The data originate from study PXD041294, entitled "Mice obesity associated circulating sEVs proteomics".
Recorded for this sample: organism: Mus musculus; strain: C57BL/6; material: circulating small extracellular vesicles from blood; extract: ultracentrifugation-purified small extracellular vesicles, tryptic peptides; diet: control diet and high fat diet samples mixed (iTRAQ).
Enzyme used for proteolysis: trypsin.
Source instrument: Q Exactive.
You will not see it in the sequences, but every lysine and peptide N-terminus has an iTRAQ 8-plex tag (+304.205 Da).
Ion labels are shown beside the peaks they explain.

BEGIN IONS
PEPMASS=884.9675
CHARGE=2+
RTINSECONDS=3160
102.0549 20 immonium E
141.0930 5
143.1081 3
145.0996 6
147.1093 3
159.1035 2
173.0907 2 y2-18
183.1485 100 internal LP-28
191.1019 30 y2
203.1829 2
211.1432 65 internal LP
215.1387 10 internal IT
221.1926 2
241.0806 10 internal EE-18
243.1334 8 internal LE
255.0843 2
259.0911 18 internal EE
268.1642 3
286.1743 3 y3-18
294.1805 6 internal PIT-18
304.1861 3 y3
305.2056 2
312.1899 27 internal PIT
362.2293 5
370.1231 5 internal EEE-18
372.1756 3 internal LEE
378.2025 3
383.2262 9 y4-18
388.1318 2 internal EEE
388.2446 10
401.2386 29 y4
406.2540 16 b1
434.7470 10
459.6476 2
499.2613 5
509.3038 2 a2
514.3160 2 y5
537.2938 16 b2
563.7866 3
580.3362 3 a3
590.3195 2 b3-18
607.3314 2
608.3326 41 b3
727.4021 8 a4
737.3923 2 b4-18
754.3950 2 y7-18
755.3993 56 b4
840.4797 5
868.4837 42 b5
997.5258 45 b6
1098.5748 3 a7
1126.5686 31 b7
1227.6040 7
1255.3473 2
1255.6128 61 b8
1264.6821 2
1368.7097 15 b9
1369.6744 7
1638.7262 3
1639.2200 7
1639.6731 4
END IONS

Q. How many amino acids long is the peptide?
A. Its length is 13 residues.

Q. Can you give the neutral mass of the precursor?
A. Mass (neutral) 1767.920 Da, computed as (m/z − 1.00728) × 2.

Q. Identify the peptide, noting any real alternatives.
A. TMAFLEEELPITA - confident

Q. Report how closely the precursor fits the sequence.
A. The calculated m/z equals 884.9708; accordingly, the error equals -3.8 ppm.